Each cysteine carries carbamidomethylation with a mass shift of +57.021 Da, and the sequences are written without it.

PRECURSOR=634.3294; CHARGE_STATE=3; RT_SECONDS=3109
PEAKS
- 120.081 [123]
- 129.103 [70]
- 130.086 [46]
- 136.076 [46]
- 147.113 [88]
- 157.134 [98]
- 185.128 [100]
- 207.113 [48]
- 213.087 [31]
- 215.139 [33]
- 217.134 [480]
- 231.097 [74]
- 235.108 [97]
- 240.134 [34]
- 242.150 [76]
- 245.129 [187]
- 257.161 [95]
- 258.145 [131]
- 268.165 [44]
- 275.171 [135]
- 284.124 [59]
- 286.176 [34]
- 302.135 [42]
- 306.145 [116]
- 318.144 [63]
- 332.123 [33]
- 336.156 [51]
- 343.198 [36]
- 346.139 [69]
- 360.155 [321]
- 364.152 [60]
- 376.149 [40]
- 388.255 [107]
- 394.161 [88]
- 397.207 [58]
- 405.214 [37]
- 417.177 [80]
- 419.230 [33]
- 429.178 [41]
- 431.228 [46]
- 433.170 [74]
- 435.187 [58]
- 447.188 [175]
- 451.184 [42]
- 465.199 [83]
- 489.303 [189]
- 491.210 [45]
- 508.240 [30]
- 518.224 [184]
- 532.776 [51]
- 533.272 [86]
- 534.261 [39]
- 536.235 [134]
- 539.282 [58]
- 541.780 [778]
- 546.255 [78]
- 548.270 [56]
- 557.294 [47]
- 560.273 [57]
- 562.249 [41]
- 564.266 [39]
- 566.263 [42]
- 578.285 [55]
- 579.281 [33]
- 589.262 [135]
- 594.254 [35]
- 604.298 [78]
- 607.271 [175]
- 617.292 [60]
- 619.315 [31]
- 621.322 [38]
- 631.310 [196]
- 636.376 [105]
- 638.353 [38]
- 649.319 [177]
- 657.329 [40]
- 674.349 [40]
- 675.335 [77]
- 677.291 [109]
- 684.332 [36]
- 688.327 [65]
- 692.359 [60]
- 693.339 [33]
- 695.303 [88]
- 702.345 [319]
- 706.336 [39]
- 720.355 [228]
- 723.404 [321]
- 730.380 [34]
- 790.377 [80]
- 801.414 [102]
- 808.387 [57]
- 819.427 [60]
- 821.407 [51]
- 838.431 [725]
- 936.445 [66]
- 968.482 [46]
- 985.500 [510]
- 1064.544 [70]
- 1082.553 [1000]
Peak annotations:
m/z 1082.553: y9
m/z 541.780: y9^2+
m/z 838.431: y7
m/z 985.500: y8
m/z 217.134: PF-CO internal
m/z 360.155: PFD internal
m/z 723.404: y6
m/z 702.345: b7-H2O
m/z 720.355: b7
m/z 631.310: b6-H2O
m/z 489.303: y4
m/z 245.129: PF internal
m/z 649.319: b6
m/z 447.188: PFDS internal
m/z 275.171: y2
m/z 258.145: y2-NH3
m/z 120.081: imm F
m/z 306.145: YAA internal
m/z 388.255: y3
m/z 636.376: y5
m/z 801.414: b8-H2O
m/z 185.128: b2
m/z 157.134: a2
m/z 235.108: YA internal
m/z 257.161: y2-H2O
m/z 147.113: y1
m/z 394.161: TEY internal
m/z 695.303: PFDSFT internal
m/z 465.199: ATEY internal
m/z 242.150: LQ internal
m/z 231.097: TE internal
m/z 1064.544: y9-H2O
m/z 129.103: y1-H2O
m/z 346.139: EYA-H2O internal
m/z 318.144: SFT-H2O internal
m/z 364.152: EYA internal
m/z 692.359: a7
m/z 819.427: b8
m/z 284.124: ATE-H2O internal
m/z 397.207: b4-H2O
m/z 435.187: EYAA internal
m/z 560.273: b5-H2O
m/z 578.285: b5
m/z 336.156: SFT internal
m/z 821.407: y7-NH3
m/z 532.776: y9-H2O^2+
m/z 207.113: YA-CO internal
m/z 130.086: y1-NH3
m/z 136.076: imm Y
m/z 268.165: b3-H2O
m/z 302.135: ATE internal
m/z 451.184: DSFT internal
m/z 376.149: TEY-H2O internal
m/z 621.322: a6
m/z 405.214: YAAV internal
m/z 343.198: TLQ internal
m/z 594.254: PFDSF internal
m/z 286.176: b3
m/z 215.139: TL internal
m/z 213.087: TE-H2O internal
Proposed peptide: LATEYAAVPFDSFTLQK
P(correct): 99%
Could also be: none
Modifications: none
Molecular formula: C89H133N19O27
Mass error: +2.4 ppm
Intensity explained: 78%
Bond coverage: 14 of 16
Protein match: Chondroitin sulfate N-acetylgalactosaminyltransferase 1 (CSGALNACT1, Q8TDX6)
Organism: Homo sapiens
Observed mass: 1899.966 Da
Order taken from the database: L1-A2, E4-Y5

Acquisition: Biological source: Homo sapiens. Protease used: trypsin. The data were collected using HCD fragmentation.